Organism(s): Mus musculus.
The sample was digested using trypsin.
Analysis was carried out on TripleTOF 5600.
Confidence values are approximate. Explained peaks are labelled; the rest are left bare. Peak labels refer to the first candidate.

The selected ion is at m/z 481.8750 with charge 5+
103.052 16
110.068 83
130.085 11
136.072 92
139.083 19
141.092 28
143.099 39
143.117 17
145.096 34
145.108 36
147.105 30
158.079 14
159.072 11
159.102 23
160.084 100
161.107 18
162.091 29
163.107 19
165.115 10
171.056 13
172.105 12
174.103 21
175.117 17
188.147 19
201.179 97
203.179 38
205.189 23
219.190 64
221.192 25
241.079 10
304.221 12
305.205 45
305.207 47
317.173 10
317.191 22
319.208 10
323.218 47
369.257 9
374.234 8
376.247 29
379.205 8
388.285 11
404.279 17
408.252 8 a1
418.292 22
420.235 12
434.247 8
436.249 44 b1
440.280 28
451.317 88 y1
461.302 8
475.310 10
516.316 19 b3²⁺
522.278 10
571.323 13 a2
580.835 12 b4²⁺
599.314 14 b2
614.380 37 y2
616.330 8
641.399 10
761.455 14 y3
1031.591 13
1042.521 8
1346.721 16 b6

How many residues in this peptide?
It contains 12 residues.

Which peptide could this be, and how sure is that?
  [iTRAQ8plex]-MYK[iTRAQ8plex]EEGLNAFYK[iTRAQ8plex] | 0.90

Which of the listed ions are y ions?
y1, y2 and y3.

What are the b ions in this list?
b1, b2, b3, b4 and b6.

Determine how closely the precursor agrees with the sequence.
theoretical_mz=481.8719; error=+6.5 ppm.

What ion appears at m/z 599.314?
The identity of the m/z 599.314 peak is b2: the first 2 residues (MY), charge 1+.